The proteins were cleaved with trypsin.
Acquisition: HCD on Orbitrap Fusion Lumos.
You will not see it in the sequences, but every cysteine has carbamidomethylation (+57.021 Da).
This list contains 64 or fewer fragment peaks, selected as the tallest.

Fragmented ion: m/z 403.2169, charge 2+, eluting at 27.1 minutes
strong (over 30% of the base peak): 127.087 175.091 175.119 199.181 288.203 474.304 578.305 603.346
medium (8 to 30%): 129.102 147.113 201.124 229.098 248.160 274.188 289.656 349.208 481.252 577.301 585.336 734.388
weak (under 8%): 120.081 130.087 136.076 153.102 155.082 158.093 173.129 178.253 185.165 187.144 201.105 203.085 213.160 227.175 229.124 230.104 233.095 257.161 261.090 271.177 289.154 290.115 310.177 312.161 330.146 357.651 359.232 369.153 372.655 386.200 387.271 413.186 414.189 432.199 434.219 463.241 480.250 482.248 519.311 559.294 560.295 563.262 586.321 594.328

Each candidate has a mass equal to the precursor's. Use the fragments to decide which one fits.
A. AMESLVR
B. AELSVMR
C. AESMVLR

Choice A, AMESLVR.

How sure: high
Explained peaks: 158.09 -> y1-NH3; 175.09 -> a2; 175.12 -> y1; 203.09 -> b2; 257.16 -> y2-NH3; 274.19 -> y2; 387.27 -> y3; 474.30 -> y4; 585.34 -> y5-H2O; 586.32 -> y5-NH3; 603.35 -> y5; 734.39 -> y6